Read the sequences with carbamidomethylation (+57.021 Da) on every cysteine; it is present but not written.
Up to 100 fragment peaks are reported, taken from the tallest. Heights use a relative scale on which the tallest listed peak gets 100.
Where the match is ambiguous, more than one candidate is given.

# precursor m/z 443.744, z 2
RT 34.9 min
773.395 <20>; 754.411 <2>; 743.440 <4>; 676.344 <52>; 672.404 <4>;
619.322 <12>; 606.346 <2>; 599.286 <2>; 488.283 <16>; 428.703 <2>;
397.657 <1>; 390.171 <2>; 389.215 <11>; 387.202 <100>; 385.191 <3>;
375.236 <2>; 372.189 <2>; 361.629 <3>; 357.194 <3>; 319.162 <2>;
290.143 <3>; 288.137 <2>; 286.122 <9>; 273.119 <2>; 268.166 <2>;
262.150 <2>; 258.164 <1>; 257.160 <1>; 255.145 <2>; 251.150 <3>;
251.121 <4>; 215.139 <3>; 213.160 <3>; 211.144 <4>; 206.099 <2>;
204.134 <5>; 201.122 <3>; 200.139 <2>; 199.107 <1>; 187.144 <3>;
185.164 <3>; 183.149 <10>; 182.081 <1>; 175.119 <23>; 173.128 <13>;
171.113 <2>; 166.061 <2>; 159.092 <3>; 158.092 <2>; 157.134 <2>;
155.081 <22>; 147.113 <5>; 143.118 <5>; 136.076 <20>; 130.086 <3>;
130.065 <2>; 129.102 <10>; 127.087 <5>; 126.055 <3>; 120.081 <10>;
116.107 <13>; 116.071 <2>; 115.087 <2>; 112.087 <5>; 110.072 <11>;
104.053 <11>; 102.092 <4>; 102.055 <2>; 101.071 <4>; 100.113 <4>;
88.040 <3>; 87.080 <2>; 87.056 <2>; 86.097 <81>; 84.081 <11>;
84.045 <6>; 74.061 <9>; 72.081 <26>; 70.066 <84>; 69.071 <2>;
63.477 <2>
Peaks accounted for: 175.119 y1, 290.143 y2, 389.215 y3, 488.283 y4, 619.322 y5, 676.344 y6, 773.395 y7, 387.202 y7^2, 211.144 b2, 268.166 b3, 158.092 y1-17, 273.119 y2-17, 372.189 y3-17, 183.149 a2, 127.087 internal-PG-28, 155.081 internal-PG, 286.122 internal-PGM, 288.137 internal-GMV, 385.191 internal-PGMV, 599.286 internal-PGMVVD, 70.066 immonium P, 72.081 immonium V, 86.097 immonium L/I, 88.040 immonium D, 104.053 immonium M, 112.087 immonium R-17
ID: IPGMVVDR
Assignment confidence: 99%
Modified residues: none; Elemental formula: C38H67N11O11S; Explained intensity: 70%; Backbone bonds with an ion: 7 of 7; Source protein: Growth/differentiation factor 11 (GDF11, O95390); Neutral mass: 885.473 Da; Order not fixed by the main ion series: none

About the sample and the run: Species of origin: Homo sapiens. The sample: material: serum antibodies; clinical group: pemphigus; extract: desmoglein affinity-purified (bound) fraction; method: LC-MS/MS, Q Exactive Plus. Digestion was done with trypsin. Fragmentation technique: HCD.